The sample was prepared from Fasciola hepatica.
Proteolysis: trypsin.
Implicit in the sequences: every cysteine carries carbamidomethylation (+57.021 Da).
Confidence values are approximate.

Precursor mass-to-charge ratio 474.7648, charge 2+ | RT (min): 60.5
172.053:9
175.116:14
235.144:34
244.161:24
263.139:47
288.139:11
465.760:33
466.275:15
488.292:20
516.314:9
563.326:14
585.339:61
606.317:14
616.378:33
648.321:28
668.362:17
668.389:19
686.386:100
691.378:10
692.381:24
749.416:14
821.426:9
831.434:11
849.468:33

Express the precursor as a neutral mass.
947.515 Da [(m/z − 1.00728) × 2].

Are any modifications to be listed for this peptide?
No, nothing to report.

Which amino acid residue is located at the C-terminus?
K = lysine.

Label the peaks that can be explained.
| m/z | ion |
|---|---|
| 488.292 | y4 |
| 585.339 | y5 |
| 686.386 | y6 |
| 849.468 | y7 |
| 263.139 | b2 |
| 668.389 | y6-H2O |
| 831.434 | y7-H2O |
| 235.144 | a2 |
| 465.760 | precursor-H2O^2 |

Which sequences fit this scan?
VYTPLMPK
Match probability: 0.99

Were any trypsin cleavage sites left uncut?
No missed sites.